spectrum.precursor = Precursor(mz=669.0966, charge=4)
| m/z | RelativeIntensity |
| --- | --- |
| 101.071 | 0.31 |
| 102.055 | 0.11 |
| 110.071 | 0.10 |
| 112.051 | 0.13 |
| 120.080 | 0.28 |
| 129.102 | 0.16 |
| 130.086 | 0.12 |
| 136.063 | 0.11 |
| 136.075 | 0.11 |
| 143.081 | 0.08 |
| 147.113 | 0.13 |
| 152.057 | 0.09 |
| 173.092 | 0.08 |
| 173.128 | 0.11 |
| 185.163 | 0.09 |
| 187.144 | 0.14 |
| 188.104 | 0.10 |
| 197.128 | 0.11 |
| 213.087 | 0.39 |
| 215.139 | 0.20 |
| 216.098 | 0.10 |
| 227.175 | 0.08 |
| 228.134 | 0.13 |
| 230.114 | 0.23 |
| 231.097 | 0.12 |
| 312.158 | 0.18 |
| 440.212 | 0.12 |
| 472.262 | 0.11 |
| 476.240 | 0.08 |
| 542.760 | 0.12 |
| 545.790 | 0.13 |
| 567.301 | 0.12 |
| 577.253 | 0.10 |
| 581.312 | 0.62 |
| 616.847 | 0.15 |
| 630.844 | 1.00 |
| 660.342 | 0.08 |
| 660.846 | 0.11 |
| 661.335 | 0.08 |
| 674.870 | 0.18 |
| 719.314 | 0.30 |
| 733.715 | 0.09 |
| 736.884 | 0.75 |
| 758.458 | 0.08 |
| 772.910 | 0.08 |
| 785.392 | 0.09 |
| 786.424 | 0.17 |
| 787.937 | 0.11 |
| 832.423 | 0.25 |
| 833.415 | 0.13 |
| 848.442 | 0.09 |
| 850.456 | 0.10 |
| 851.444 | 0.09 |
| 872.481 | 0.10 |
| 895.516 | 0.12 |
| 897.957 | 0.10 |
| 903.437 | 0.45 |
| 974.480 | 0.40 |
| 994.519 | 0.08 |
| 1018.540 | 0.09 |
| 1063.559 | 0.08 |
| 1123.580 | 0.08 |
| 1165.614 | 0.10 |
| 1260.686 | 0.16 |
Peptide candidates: {"KGEGIHHIAFAVPDVQAALNEAEEK": "99%"}
Elemental formula: C118H185N33O38
Calculated mass: 2672.3558 Da
Precursor mass error: +0.5 ppm
Explained intensity: 63%
Bonds covered: 12 of 24
Protein match: Methylmalonyl-CoA epimerase (mce, A0A4S2ERF3)
Position in protein: 73-97
Protein's organism: Parabacteroides distasonis
Measured neutral mass: 2672.357 Da
What each peak is: 101.071 -> Q immonium; 102.055 -> E immonium; 110.071 -> H immonium; 120.080 -> F immonium; 129.102 -> y1-H2O; 130.086 -> y1-NH3; 143.081 -> internal AA; 147.113 -> y1; 197.128 -> internal VP; 213.087 -> internal PD; 228.134 -> internal VQ; 312.158 -> internal VPD; 440.212 -> internal PDVQ; 472.262 -> b9(2+); 476.240 -> y4; 542.760 -> y10-H2O(2+); 545.790 -> b10(2+); 567.301 -> b16(3+); 581.312 -> b11(2+); 630.844 -> b12(2+); 719.314 -> y6; 736.884 -> b14(2+); 786.424 -> b15(2+); 850.456 -> b16(2+); 872.481 -> b8; 903.437 -> y8; 974.480 -> y9; 1260.686 -> b12

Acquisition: Digestion: trypsin. MS instrument: Orbitrap Exploris 480 | fragmentation: HCD.